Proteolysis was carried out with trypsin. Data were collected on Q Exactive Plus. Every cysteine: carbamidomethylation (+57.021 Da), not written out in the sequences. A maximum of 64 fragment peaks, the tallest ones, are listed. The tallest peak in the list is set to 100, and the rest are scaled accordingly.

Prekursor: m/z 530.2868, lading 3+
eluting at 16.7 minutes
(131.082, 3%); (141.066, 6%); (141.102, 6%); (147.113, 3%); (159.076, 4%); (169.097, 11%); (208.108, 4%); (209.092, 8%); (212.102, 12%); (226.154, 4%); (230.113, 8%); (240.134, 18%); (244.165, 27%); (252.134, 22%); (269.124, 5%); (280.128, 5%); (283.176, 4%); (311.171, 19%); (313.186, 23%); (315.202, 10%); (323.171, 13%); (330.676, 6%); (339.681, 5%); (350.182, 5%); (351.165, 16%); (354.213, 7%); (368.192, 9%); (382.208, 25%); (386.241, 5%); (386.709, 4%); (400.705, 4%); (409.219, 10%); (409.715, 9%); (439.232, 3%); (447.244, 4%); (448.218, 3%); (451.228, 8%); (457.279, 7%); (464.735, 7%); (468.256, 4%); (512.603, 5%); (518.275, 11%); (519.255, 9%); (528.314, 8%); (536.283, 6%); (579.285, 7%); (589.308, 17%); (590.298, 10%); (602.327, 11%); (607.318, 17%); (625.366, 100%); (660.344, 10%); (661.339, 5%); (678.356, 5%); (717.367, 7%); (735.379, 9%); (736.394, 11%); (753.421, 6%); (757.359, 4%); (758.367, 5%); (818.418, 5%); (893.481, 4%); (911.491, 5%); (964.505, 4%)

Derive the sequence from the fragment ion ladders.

The neutral mass calculated from the precursor m/z 530.2868 and charge 3+ is 1587.839 Da.

y-ion ladder, read starting at the C-terminus, from H2O plus a proton (19.018):
y1 147.113: +128.095 = K
y2 244.165: +97.052 = P
y3 315.202: +71.037 = A
y4 386.241: +71.039 = A
y5 457.279: +71.038 = A
y6 528.314: +71.035 = A
y7 625.366: +97.052 = P
y8 753.421: +128.055 = Q
y10 911.491: +158.070 = a gap, perhaps A + S, or G + T
The gap from the last y ion to the whole peptide (MH+) is 677.35, which corresponds to a stretch of undetermined residues

Starting from a proton (1.007), the b series reads from the N-terminus:
b 368.192: +367.185 = a stretch of undetermined residues
b 536.283: +168.091 = a gap, perhaps A + P
b 607.318: +71.035 = A
b 678.356: +71.038 = A
b 735.379: +57.023 = G

Across the two ladders, b 735.379 to the complement of y 753.421: 101.05 = T

Combined: (367.185 Da)(168.091 Da)AAGTQPAAAAPK. These steps give only the mass of each gap.

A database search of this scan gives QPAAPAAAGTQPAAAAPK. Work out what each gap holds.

QPAA accounts for the 367.185 gap (calc. 367.186).
PA accounts for the 168.091 gap (calc. 168.090).
Peptide mass: 1587.837 Da (calculated).

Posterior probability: 99%
Assignments: 147.11 [y1], 244.17 [y2], 315.20 [y3], 386.24 [y4], 457.28 [y5], 528.31 [y6], 625.37 [y7], 313.19 [y7²⁺], 753.42 [y8], 911.49 [y10], 368.19 [b4], 536.28 [b6], 607.32 [b7], 678.36 [b8], 735.38 [b9], 226.15 [y2-H2O], 736.39 [y8-NH3], 893.48 [y10-H2O], 602.33 [y14-H2O²⁺], 208.11 [b2-H2O], 209.09 [b2-NH3], 280.13 [b3-NH3], 350.18 [b4-H2O], 351.17 [b4-NH3], 448.22 [b5-NH3], 518.28 [b6-H2O], 519.26 [b6-NH3], 589.31 [b7-H2O], 590.30 [b7-NH3], 660.34 [b8-H2O], 717.37 [b9-H2O], 818.42 [b10-H2O], 131.08 [internal-GT-CO], 141.07 [internal-GT-H2O], 141.10 [internal-PA-CO], 159.08 [internal-GT], 169.10 [internal-PA], 212.10 [internal-TQ-H2O], 230.11 [internal-TQ], 240.13 [internal-PAA], 311.17 [internal-AAPA], 382.21 [internal-PAAAA]